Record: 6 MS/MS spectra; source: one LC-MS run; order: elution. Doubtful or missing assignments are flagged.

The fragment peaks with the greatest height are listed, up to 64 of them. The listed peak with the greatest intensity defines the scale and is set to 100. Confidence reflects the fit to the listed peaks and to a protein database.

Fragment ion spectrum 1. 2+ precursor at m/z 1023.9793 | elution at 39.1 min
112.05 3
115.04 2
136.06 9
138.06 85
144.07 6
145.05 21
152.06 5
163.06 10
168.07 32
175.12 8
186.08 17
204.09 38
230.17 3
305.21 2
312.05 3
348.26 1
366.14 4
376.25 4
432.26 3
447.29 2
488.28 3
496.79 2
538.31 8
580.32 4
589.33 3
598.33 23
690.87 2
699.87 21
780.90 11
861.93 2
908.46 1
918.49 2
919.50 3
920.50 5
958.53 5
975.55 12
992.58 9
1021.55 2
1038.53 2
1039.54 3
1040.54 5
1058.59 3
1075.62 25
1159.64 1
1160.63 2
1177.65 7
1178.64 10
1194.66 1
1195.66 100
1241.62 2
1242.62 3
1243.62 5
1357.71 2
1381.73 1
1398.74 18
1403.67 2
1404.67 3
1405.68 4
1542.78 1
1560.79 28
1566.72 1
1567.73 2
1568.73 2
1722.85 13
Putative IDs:
1) (tmtpro)-AAN(HexNAc2Hex4)GSLR - 0.90
Modified residues: a TMTpro tag on the N-terminus and an N-glycan of composition HexNAc2Hex4 on N3
Calculated mass: 2045.9436 Da
Matched intensity: 69%
Ions assigned: HexNAc fragment = 138.06, HexNAc fragment = 144.07, HexNAc-2H2O = 168.07, y1 = 175.12, HexNAc-H2O = 186.08, HexNAc = 204.09, whole tag = 305.21, a1 = 348.26, HexHexNAc = 366.14, b1 = 376.25, y4 = 432.26, b2 = 447.29, Y0 2+ = 496.79, Y1 2+ = 598.33, Y2 2+ = 699.87, Y3 2+ = 780.90, Y4 2+ = 861.93, Y0 = 992.58, Y1 = 1195.66, Y2 = 1398.74, Y3 = 1560.79, Y4 = 1722.85

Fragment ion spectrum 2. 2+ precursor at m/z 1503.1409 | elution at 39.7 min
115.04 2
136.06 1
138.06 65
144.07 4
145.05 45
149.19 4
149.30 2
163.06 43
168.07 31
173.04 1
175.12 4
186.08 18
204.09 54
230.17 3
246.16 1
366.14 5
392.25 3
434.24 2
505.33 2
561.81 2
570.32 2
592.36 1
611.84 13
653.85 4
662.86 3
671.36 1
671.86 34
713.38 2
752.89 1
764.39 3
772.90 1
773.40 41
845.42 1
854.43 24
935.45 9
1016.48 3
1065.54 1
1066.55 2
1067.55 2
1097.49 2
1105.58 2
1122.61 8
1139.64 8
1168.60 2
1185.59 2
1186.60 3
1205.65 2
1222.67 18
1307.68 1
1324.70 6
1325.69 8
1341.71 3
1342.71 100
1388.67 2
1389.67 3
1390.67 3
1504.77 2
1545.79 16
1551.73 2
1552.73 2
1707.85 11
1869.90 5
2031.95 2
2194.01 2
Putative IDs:
1) (tmtpro)-SLSN(HexNAc2Hex9)STAR isolated at M+1 - 0.90
Modified residues: a TMTpro tag on the N-terminus and an N-glycan of composition HexNAc2Hex9 on N4
Calculated mass: 3003.2609 Da
Matched intensity: 68%
Ions assigned: HexNAc fragment = 138.06, HexNAc fragment = 144.07, HexNAc-2H2O = 168.07, y1 = 175.12, HexNAc-H2O = 186.08, HexNAc = 204.09, y2 = 246.16, HexHexNAc = 366.14, b1 = 392.25, y4 = 434.24, b2 = 505.33, Y0 2+ = 570.32, b3 = 592.36, Y1 2+ = 671.86, Y2 2+ = 773.40, Y3 2+ = 854.43, Y4 2+ = 935.45, Y5 2+ = 1016.48, Y0 = 1139.64, Y1 = 1342.71, Y2 = 1545.79, Y3 = 1707.85, Y4 = 1869.90, Y5 = 2031.95

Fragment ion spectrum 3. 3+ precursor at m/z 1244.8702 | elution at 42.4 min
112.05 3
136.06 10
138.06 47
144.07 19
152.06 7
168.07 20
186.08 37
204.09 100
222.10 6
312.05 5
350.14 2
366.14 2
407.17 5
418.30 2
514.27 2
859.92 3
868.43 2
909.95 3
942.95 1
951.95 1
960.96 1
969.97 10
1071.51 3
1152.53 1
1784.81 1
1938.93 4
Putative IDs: no confident match

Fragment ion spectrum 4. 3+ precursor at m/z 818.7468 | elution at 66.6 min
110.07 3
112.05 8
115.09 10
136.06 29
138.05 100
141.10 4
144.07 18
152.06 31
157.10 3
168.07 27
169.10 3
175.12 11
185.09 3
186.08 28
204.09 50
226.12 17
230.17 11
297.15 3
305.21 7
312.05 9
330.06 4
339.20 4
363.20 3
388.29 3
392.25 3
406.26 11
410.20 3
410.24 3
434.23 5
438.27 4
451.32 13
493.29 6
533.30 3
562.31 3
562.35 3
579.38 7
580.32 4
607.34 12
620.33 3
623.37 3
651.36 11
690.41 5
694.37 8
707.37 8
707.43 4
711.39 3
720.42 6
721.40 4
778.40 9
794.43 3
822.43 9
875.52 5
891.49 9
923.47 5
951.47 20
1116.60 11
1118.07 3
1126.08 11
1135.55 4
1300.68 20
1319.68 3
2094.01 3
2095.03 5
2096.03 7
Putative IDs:
1) (tmtpro)-TSNSQEPSPQLASSVASTR with O-linked sugar of composition HexNAc1 (+203.079 Da) (unlocalised) - 0.90
Ions assigned: HexNAc fragment = 138.05, HexNAc fragment = 144.07, PS-CO internal = 157.10, HexNAc-2H2O = 168.07, y1 = 175.12, PS internal = 185.09, HexNAc-H2O = 186.08, HexNAc = 204.09, PQ internal = 226.12, whole tag = 305.21, PQL internal = 339.20, y3 = 363.20, b1 = 406.26, PSPQ internal = 410.20, PQLA internal = 410.24, y4 = 434.23, b2 = 493.29, y5 = 533.30, b3 = 607.34, y6 = 620.33, b4 = 694.37, y7 = 707.37, y8 = 778.40, a5 = 794.43, b5 = 822.43, y9 = 891.49, a6 = 923.47, b6 = 951.47, y11 = 1116.60, Y0 2+ = 1126.08, b8 = 1135.55, y13 = 1300.68

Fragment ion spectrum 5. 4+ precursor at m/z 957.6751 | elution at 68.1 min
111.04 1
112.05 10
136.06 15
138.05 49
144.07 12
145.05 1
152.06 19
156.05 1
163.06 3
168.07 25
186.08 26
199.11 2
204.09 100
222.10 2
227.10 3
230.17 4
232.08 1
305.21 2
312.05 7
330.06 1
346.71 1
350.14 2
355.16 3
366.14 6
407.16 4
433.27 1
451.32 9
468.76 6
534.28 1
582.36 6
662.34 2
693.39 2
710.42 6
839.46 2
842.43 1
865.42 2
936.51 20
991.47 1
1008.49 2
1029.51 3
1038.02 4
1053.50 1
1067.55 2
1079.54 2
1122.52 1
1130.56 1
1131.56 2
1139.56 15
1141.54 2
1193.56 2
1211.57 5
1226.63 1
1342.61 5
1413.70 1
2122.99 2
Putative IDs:
1) (tmtpro)-GANDSTSAMPEQMK(tmtpro), glycosylated (about 1753 Da of glycan, composition uncertain) - 0.90
Ions assigned: HexNAc fragment = 138.05, HexNAc fragment = 144.07, HexNAc-2H2O = 168.07, HexNAc-H2O = 186.08, PE-CO internal = 199.11, HexNAc = 204.09, PE internal = 227.10, whole tag = 305.21, PEQ internal = 355.16, HexHexNAc = 366.14, b2 = 433.27, y1 = 451.32, y5 2+ = 468.76, y6 2+ = 534.28, y2 = 582.36, b4 = 662.34, y3-NH3 = 693.39, y3 = 710.42, y4 = 839.46, y5 = 936.51, b8-NH3 = 991.47, b8 = 1008.49, Y0 2+ = 1038.02, y6 = 1067.55, Y1 2+ = 1139.56, y10 = 1413.70

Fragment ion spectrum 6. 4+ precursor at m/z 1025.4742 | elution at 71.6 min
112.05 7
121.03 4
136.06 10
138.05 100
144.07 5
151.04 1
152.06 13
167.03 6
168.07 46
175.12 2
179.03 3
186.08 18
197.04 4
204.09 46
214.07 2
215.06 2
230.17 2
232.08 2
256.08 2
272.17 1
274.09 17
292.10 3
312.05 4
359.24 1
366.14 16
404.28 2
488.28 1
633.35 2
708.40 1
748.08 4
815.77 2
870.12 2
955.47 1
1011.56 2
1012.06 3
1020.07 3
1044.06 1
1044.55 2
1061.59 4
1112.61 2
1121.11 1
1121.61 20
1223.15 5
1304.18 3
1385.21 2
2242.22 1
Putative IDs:
1) (tmtpro)-VNDNK(tmtpro)TAAEEALR, glycosylated (about 2060 Da of glycan, composition uncertain) - 0.90
Ions assigned: HexNAc fragment = 138.05, HexNAc fragment = 144.07, HexNAc-2H2O = 168.07, y1 = 175.12, HexNAc-H2O = 186.08, HexNAc = 204.09, NeuAc-H2O = 274.09, NeuAc = 292.10, y3 = 359.24, HexHexNAc = 366.14, b1 = 404.28, y4 = 488.28, b3 = 633.35, Y1 3+ = 748.08, Y2 3+ = 815.77, Y0 2+ = 1020.07, Y1 2+ = 1121.61, Y2 2+ = 1223.15, Y3 2+ = 1304.18, Y4 2+ = 1385.21, Y1 = 2242.22

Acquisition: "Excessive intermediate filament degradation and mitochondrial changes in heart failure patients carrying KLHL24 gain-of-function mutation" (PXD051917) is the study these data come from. Species: Homo sapiens. Cardiomyocytes were lysed in SDS, reduced, alkylated, digested with trypsin, labelled with TMTpro, pooled and split into 20 high-pH fractions. FFPE heart tissue was digested label-free. Both were run on nanoLC C18 with Orbitrap Exploris 480 DDA. Protease: trypsin. MS2 spectra: HCD, acquired on Orbitrap Exploris 480.